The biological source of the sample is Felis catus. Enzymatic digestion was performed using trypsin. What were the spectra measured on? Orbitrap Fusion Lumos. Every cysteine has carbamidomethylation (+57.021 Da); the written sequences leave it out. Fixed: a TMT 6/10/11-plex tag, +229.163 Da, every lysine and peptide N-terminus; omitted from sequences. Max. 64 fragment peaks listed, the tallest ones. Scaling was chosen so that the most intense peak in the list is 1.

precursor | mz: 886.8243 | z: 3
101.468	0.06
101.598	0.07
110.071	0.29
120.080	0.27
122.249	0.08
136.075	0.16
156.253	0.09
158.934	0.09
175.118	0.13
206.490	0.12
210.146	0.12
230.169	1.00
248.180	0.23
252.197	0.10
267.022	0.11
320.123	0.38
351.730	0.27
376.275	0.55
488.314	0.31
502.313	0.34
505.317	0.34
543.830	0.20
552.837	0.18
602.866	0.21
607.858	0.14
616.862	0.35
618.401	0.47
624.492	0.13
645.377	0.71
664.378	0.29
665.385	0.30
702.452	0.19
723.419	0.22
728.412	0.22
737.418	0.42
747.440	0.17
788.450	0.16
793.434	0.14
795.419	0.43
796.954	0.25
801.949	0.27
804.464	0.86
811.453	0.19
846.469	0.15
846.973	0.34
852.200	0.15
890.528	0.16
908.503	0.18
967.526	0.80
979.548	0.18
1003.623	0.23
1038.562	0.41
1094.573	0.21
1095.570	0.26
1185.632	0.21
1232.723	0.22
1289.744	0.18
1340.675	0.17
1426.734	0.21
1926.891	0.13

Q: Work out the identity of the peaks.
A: 120.080 = F immonium, 136.075 = Y immonium, 230.169 = intact tag, 351.730 = b2 2+, 376.275 = y1, 502.313 = b5 2+, 505.317 = y2, 543.830 = b6-H2O 2+, 552.837 = b6 2+, 607.858 = b7-H2O 2+, 616.862 = b7 2+, 618.401 = y3, 645.377 = b8 2+, 702.452 = b2, 728.412 = b10-H2O 2+, 737.418 = b10 2+, 747.440 = y4, 801.949 = b11-H2O 2+, 804.464 = y5, 846.469 = b12 2+, 890.528 = b4, 967.526 = y6, 1003.623 = b5, 1038.562 = y7, 1185.632 = y8, 1232.723 = b7, 1289.744 = b8, 1426.734 = y11

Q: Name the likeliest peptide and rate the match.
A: KDTSITQGPSFAYGELEK, 0.99